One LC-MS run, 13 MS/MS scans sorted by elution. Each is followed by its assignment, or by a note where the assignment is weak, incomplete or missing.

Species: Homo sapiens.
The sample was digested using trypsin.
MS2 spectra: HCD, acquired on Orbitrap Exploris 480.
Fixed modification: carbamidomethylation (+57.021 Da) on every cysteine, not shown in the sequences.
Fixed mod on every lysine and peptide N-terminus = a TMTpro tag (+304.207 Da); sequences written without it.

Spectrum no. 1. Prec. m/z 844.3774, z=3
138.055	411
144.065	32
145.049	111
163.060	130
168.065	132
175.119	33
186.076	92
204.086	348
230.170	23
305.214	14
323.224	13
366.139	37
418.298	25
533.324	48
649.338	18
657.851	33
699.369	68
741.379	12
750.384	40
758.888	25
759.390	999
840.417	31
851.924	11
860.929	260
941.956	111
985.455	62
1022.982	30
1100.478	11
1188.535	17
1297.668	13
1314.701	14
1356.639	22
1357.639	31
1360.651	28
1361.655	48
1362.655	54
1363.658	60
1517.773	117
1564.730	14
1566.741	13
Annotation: 759.39 Y1 2+; 138.06 HexNAc fragment oxonium; 204.09 HexNAc oxonium; 860.93 Y2 2+; 168.07 HexNAc-2H2O oxonium; 1517.77 Y1; 941.96 Y3 2+; 186.08 HexNAc-H2O oxonium; 533.32 b2; 366.14 HexHexNAc oxonium; 175.12 y1; 657.85 Y0 2+; 144.07 HexNAc fragment oxonium; 1022.98 Y4 2+; 418.30 b1; 1314.70 Y0; 305.21 intact tag
First choice: LDGSTN[+1216.4229]FTR
ID confidence: 90%
Lower-ranked matches: none close

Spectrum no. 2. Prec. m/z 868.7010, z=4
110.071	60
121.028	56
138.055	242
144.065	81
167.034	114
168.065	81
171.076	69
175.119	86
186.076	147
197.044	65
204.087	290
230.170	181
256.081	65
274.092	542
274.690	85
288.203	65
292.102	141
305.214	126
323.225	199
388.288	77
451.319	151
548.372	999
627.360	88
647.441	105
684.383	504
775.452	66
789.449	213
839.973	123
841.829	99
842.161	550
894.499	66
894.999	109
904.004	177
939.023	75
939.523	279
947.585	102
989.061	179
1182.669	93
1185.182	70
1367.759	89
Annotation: 548.37 y2; 842.16 Y0 3+; 274.09 NeuAc-H2O oxonium; 684.38 b6 2+; 204.09 HexNAc oxonium; 939.52 b11 2+; 138.06 HexNAc fragment oxonium; 789.45 b8 2+; 989.06 b12 2+; 904.00 b10 2+; 451.32 y1; 186.08 HexNAc-H2O oxonium; 292.10 NeuAc oxonium; 305.21 intact tag; 839.97 b9 2+; 895.00 b10-H2O 2+; 647.44 y3; 947.59 y6; 1367.76 b6; 627.36 b5 2+; 274.69 y2 2+; 144.07 HexNAc fragment oxonium; 168.07 HexNAc-2H2O oxonium
First choice: CVQKENPLT[+947.3230]QAVPK
ID confidence: 90%
Lower-ranked matches: none close

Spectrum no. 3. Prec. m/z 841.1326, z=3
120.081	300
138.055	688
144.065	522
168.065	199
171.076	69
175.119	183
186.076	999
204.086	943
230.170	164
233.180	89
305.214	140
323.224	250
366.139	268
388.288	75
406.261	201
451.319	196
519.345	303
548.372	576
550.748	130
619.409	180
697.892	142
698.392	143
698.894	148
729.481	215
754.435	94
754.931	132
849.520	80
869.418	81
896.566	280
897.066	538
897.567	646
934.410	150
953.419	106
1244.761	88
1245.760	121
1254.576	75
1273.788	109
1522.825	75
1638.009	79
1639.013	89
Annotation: no assignments
First choice: not identified

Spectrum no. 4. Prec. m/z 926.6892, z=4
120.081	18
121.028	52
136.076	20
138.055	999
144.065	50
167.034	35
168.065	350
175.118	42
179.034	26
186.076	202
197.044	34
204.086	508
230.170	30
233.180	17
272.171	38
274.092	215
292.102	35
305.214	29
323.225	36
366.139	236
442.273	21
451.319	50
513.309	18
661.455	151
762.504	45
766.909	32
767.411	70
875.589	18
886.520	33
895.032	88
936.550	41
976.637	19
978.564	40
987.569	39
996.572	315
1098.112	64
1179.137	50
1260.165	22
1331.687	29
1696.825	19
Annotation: 138.06 HexNAc fragment oxonium; 204.09 HexNAc oxonium; 168.07 HexNAc-2H2O oxonium; 996.57 Y1 2+; 366.14 HexHexNAc oxonium; 274.09 NeuAc-H2O oxonium; 186.08 HexNAc-H2O oxonium; 661.46 y3; 895.03 Y0 2+; 1098.11 Y2 2+; 451.32 y1; 144.07 HexNAc fragment oxonium; 1179.14 Y3 2+; 762.50 y4; 292.10 NeuAc oxonium; 305.21 intact tag; 1260.17 Y4 2+; 442.27 b1; 976.64 y6; 875.59 y5; 513.31 b2
First choice: HAN[+1913.6770]WTLTPLK picked at isotope +1
ID confidence: 90%
Lower-ranked matches: none close

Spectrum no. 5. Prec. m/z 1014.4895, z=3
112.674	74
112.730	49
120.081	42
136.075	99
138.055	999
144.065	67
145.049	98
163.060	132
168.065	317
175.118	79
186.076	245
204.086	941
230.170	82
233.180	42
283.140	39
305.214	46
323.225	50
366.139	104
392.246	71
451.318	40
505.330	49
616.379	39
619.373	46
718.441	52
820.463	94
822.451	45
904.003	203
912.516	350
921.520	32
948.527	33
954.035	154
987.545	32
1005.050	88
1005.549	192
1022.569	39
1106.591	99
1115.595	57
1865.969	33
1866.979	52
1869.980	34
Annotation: 138.06 HexNAc fragment oxonium; 204.09 HexNAc oxonium; 912.52 Y0 2+; 168.07 HexNAc-2H2O oxonium; 186.08 HexNAc-H2O oxonium; 1005.55 y9; 366.14 HexHexNAc oxonium; 1106.59 y10; 820.46 y7; 175.12 y1; 392.25 b1; 144.07 HexNAc fragment oxonium; 1115.60 Y2 2+; 718.44 b4; 505.33 b2; 619.37 b3; 305.21 intact tag; 120.08 imm. F; 616.38 y5; 948.53 y8; 987.55 b7-NH3
First choice: SIN[+1216.4229]VTGQGFSLIQR picked at isotope +1
ID confidence: 90%
Lower-ranked matches: none close

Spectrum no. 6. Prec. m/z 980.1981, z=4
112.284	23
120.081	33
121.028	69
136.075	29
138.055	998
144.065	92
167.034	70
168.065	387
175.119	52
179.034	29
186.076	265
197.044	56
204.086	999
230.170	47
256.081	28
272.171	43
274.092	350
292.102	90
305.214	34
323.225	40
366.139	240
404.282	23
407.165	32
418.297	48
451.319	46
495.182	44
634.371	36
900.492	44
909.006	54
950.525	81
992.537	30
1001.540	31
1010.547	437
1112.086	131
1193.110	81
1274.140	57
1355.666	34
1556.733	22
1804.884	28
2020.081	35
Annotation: 204.09 HexNAc oxonium; 138.06 HexNAc fragment oxonium; 1010.55 Y1 2+; 168.07 HexNAc-2H2O oxonium; 274.09 NeuAc-H2O oxonium; 186.08 HexNAc-H2O oxonium; 366.14 HexHexNAc oxonium; 1112.09 Y2 2+; 144.07 HexNAc fragment oxonium; 292.10 NeuAc oxonium; 1193.11 Y3 2+; 1274.14 Y4 2+; 909.01 Y0 2+; 175.12 y1; 418.30 b1; 272.17 y2; 634.37 b3; 2020.08 Y1; 305.21 intact tag
First choice: ITDIEN[+2100.7615]GSLANIPR
ID confidence: 90%
Lower-ranked matches: none close

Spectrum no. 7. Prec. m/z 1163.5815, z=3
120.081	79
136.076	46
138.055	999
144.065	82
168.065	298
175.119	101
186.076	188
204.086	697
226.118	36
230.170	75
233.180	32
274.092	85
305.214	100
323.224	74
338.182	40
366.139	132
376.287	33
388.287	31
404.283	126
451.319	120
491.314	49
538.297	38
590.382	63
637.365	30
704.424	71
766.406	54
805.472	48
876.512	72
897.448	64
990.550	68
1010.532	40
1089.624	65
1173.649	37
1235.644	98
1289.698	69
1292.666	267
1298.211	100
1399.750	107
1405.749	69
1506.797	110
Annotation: 138.06 HexNAc fragment oxonium; 204.09 HexNAc oxonium; 168.07 HexNAc-2H2O oxonium; 1292.67 y11; 186.08 HexNAc-H2O oxonium; 366.14 HexHexNAc oxonium; 404.28 b1; 1506.80 y13; 1399.75 Y1 2+; 175.12 y1; 1298.21 Y0 2+; 305.21 intact tag; 1235.64 y10; 144.07 HexNAc fragment oxonium; 876.51 b6; 704.42 b4; 1405.75 y12; 990.55 b7; 1089.62 b8; 897.45 y7; 590.38 b3; 766.41 y6; 491.31 b2; 805.47 b5; 136.08 imm. Y; 1010.53 y8; 338.18 y2; 538.30 y4; 1173.65 b9-NH3; 226.12 internal PQ; 376.29 a1; 637.37 y5
First choice: VSVNTANVTLGPQLMEVTVYR, glycosylated (about 892 Da of glycan, composition uncertain), taking the precursor as the M+1 isotope peak
ID confidence: 90%
Lower-ranked matches: none close

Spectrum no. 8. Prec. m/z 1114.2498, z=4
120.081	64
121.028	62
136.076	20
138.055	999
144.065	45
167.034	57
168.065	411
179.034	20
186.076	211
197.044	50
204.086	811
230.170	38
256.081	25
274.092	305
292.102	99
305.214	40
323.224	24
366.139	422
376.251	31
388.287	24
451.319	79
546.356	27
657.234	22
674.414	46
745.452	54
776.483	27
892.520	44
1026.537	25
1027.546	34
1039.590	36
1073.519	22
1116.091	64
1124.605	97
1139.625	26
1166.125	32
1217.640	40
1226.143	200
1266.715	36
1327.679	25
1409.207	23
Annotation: 138.06 HexNAc fragment oxonium; 204.09 HexNAc oxonium; 366.14 HexHexNAc oxonium; 168.07 HexNAc-2H2O oxonium; 274.09 NeuAc-H2O oxonium; 186.08 HexNAc-H2O oxonium; 1226.14 Y1 2+; 292.10 NeuAc oxonium; 1124.61 Y0 2+; 451.32 y1; 120.08 imm. F; 745.45 b5; 674.41 b4; 144.07 HexNAc fragment oxonium; 892.52 b6; 305.21 intact tag; 1039.59 b7; 1266.72 b9; 376.25 b1; 546.36 b3; 1327.68 Y2 2+; 657.23 HexHexNAcNeuAc oxonium
First choice: AGLQAFFQVQECN[+2204.7724]K picked at isotope +1
ID confidence: 90%
Lower-ranked matches: none close

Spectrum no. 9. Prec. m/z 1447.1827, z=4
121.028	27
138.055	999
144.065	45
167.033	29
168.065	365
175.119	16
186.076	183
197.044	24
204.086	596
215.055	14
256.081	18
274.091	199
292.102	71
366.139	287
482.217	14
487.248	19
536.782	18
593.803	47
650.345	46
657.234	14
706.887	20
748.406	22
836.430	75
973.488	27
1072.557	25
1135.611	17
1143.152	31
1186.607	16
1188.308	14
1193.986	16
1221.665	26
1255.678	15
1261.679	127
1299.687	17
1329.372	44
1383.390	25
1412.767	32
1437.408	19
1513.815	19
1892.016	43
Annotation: 138.06 HexNAc fragment oxonium; 204.09 HexNAc oxonium; 168.07 HexNAc-2H2O oxonium; 366.14 HexHexNAc oxonium; 274.09 NeuAc-H2O oxonium; 186.08 HexNAc-H2O oxonium; 1261.68 Y1 3+; 836.43 b5; 292.10 NeuAc oxonium; 593.80 b8 2+; 650.35 b9 2+; 144.07 HexNAc fragment oxonium; 1329.37 Y2 3+; 1892.02 Y1 2+; 1412.77 b10; 1143.15 b15 2+; 973.49 b6; 1383.39 Y3 3+; 1072.56 b7; 748.41 b11-H2O 2+; 706.89 b10 2+; 487.25 b6 2+; 1513.82 b11; 1437.41 Y4 3+; 536.78 b7 2+; 1299.69 b9; 175.12 y1; 1193.99 Y0 3+; 1186.61 b8; 482.22 y3; 657.23 HexHexNAcNeuAc oxonium
First choice: ESVTDHVNLITPLEKPLQN[+2204.7724]FTLCFR picked at isotope +1
ID confidence: 90%
Lower-ranked matches: none close

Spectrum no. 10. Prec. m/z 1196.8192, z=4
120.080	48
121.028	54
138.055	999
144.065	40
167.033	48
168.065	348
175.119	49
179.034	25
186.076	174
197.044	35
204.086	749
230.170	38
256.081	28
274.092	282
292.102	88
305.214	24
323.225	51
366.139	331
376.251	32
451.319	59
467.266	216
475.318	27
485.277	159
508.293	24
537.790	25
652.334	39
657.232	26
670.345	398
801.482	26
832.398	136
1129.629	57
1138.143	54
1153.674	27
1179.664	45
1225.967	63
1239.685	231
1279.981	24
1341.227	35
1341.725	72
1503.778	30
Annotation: 138.06 HexNAc fragment oxonium; 204.09 HexNAc oxonium; 168.07 HexNAc-2H2O oxonium; 366.14 HexHexNAc oxonium; 1239.69 y11-NH3; 186.08 HexNAc-H2O oxonium; 1341.73 Y2 2+ 13C; 1138.14 Y0 2+; 175.12 y1; 144.07 HexNAc fragment oxonium; 1341.23 Y2 2+; 376.25 b1; 475.32 b2; 801.48 y7; 305.21 intact tag
First choice: AVNITSENLIDDVVSLIR, glycosylated (about 2508 Da of glycan, composition uncertain), taking the precursor as the M+1 isotope peak
ID confidence: 90%
Lower-ranked matches: none close

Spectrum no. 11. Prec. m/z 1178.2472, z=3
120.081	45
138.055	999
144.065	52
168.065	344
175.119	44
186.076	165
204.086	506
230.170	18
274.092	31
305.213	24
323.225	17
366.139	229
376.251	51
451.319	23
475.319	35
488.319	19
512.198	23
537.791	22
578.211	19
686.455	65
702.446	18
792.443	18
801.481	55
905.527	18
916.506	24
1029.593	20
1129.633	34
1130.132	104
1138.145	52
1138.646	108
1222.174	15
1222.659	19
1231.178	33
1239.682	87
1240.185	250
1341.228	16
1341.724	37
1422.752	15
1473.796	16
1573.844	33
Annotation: 138.06 HexNAc fragment oxonium; 204.09 HexNAc oxonium; 168.07 HexNAc-2H2O oxonium; 366.14 HexHexNAc oxonium; 186.08 HexNAc-H2O oxonium; 1138.65 Y0 2+ 13C; 1239.68 y11-NH3; 686.46 y6; 801.48 y7; 144.07 HexNAc fragment oxonium; 1138.15 Y0 2+; 376.25 b1; 175.12 y1; 1341.72 Y2 2+ 13C; 475.32 b2; 1573.84 y14; 916.51 y8; 305.21 intact tag; 1029.59 y9; 488.32 y4; 702.45 b4; 1341.23 Y2 2+
First choice: AVNITSENLIDDVVSLIR with an N-glycan of about 1257 Da, composition not settled
ID confidence: 90%
Lower-ranked matches: none close

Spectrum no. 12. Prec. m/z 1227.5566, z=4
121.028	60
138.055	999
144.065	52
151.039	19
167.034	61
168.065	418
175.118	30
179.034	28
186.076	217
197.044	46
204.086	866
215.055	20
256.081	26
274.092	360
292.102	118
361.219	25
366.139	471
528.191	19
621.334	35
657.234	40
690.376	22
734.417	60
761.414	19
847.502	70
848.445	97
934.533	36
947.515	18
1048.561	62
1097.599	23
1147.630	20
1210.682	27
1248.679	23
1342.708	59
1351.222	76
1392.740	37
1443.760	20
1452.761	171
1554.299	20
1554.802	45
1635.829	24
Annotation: 138.06 HexNAc fragment oxonium; 204.09 HexNAc oxonium; 366.14 HexHexNAc oxonium; 168.07 HexNAc-2H2O oxonium; 274.09 NeuAc-H2O oxonium; 186.08 HexNAc-H2O oxonium; 1452.76 Y1 2+; 292.10 NeuAc oxonium; 848.45 y8; 1351.22 Y0 2+; 847.50 b5; 1048.56 y10; 734.42 b4; 144.07 HexNAc fragment oxonium; 1554.80 b11; 657.23 HexHexNAcNeuAc oxonium; 934.53 b6; 621.33 b3; 175.12 y1; 1210.68 b8; 361.22 y3; 1248.68 y12; 1097.60 b7; 690.38 y6; 1554.30 Y2 2+; 1147.63 y11; 761.41 y7; 528.19 Hex2HexNAc oxonium; 947.52 y9
First choice: GCVLLSYLN[+2204.7724]ETVTVSASLESVR picked at isotope +1
ID confidence: 90%
Lower-ranked matches: none close

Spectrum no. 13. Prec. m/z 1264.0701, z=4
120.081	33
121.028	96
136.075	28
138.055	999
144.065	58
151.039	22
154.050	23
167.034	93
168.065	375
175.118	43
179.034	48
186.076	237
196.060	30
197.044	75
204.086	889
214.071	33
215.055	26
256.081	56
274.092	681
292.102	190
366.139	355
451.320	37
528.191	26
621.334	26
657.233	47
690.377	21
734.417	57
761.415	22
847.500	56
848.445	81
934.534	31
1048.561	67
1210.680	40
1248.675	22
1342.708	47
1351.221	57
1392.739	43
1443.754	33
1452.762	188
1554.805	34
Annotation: 138.06 HexNAc fragment oxonium; 204.09 HexNAc oxonium; 274.09 NeuAc-H2O oxonium; 168.07 HexNAc-2H2O oxonium; 366.14 HexHexNAc oxonium; 186.08 HexNAc-H2O oxonium; 292.10 NeuAc oxonium; 1452.76 Y1 2+; 848.45 y8; 1048.56 y10; 144.07 HexNAc fragment oxonium; 734.42 b4; 1351.22 Y0 2+; 847.50 b5; 657.23 HexHexNAcNeuAc oxonium; 175.12 y1; 1210.68 b8; 1554.81 b11; 934.53 b6; 136.08 imm. Y; 621.33 b3; 528.19 Hex2HexNAc oxonium; 761.42 y7; 1248.68 y12; 690.38 y6
First choice: GCVLLSYLN[+2350.8304]ETVTVSASLESVR picked at isotope +1
ID confidence: 90%
Lower-ranked matches: none close